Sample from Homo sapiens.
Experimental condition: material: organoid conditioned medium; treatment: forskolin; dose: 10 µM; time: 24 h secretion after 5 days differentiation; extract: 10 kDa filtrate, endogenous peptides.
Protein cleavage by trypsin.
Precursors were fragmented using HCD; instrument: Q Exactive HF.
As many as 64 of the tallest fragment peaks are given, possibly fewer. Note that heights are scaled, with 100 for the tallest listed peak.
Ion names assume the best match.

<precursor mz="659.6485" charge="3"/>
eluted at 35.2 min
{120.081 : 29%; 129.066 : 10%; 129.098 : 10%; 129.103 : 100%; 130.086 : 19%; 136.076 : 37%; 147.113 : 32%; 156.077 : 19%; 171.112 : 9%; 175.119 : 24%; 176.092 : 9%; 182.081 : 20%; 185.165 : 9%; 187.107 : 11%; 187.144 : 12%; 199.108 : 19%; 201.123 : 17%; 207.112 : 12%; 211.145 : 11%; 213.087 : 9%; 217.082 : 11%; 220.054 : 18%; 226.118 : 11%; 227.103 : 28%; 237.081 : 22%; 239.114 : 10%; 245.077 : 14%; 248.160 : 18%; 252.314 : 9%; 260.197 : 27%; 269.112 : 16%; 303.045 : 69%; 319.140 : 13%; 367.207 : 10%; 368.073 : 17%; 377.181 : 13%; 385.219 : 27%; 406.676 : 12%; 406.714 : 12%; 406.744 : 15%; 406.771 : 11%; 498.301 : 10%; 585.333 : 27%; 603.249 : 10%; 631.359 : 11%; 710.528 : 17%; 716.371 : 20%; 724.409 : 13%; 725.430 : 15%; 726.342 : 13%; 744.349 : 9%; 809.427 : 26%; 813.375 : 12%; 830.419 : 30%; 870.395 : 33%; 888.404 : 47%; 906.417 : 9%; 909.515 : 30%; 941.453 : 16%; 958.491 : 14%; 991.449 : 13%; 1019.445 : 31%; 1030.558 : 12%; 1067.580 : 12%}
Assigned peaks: 129.103 (y_1-H2O) | 130.086 (y_1-NH3) | 147.113 (y_1) | 248.160 (y_2) | 367.207 (y_3-H2O) | 385.219 (y_3) | 498.301 (y_4) | 585.333 (y_5) | 716.371 (y_6) | 726.342 (b_6-H2O) | 744.349 (b_6) | 813.375 (b_7-H2O) | 830.419 (y_7) | 870.395 (b_8-H2O) | 888.404 (b_8) | 941.453 (y_8-NH3) | 991.449 (a_9) | 1019.445 (b_9)
Potential peptides:
#1 EESRLESGMQNMSIHTK, confident, 99%
PTMs: none; Calculated monoisotopic mass: 1975.9092 Da; Precursor mass error: +7.3 ppm; Explained intensity: 38%; Backbone bonds with an ion: 10 of 16; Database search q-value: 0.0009; From protein: Keratin, type II cytoskeletal 8 (KRT8, P05787); Species: Homo sapiens; Precursor neutral mass: 1975.924 Da; Stretches of unproven order: E1-E6, S7-G8